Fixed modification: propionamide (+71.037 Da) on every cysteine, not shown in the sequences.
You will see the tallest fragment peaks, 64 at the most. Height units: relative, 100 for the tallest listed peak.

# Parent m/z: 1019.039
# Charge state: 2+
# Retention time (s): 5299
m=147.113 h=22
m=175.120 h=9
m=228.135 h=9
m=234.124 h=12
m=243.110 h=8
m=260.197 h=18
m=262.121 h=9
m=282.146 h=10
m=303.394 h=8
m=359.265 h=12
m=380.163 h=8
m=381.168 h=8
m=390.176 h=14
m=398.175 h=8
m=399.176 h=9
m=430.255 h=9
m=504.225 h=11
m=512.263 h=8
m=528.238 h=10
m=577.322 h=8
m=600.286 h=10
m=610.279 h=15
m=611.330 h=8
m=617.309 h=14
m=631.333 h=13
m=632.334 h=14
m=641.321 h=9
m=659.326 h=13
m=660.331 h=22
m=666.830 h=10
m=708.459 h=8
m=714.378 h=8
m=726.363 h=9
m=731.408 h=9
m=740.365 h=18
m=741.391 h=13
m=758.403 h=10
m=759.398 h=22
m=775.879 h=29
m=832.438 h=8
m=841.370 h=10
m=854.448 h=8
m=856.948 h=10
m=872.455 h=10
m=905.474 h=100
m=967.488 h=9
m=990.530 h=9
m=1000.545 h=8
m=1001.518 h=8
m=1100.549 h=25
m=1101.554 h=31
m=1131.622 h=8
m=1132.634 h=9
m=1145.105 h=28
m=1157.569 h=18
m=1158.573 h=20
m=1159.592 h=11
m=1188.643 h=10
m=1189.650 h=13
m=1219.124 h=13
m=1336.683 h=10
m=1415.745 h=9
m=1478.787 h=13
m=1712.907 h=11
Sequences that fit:
  GAVPPSIQDLTDHDLFAIK	probable, 90%
Modified residues: none | Formula: C92H145N23O29 | Calculated monoisotopic mass: 2036.0579 Da | Bond coverage: 5 of 18 | Source protein: Splicing factor, arginine/serine-rich 19 (SCAF1, Q9H7N4) | Residues: 684-702 | Species: Homo sapiens
Marked peaks: 147.113 y1, 228.135 b3, 260.197 y2, 282.146 internal PPS, 856.948 y15²⁺, 905.474 y16²⁺, 990.530 y18²⁺, 1712.907 y15

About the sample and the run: The sample comes from Homo sapiens. Experimental condition: material: anti-Flag immunoprecipitate from whole-cell lysate; extract: Flag affinity pull-down, SDS-PAGE gel bands. Digestion: trypsin. Spectra were recorded on Q Exactive HF using HCD fragmentation.